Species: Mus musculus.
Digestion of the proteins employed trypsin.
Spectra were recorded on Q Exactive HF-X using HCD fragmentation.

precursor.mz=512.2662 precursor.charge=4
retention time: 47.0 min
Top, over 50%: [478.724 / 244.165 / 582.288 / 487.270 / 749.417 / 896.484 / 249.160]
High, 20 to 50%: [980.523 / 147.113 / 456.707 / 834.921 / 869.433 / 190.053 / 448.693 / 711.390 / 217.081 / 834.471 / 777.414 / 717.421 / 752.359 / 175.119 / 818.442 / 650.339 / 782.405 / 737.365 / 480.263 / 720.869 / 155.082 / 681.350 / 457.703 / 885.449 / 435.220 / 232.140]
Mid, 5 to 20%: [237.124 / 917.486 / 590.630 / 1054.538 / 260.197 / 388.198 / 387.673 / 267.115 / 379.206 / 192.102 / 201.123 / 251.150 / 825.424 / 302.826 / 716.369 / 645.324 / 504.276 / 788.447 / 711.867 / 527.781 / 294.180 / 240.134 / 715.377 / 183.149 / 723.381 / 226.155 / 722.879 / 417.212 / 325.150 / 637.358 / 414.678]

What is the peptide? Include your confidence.
LYTDLEEKHEASELQIK (99%)

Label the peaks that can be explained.
- y1, 147.113
- a2, 249.160
- y2, 260.197
- y9(2+), 527.781
- y15(3+), 590.630
- y12-H2O(2+), 711.867
- y6, 717.421
- y12(2+), 720.869
- y13(2+), 777.414
- y7, 788.447
- y14(2+), 834.921
- y15(2+), 885.449
- y8, 917.486
- y9, 1054.538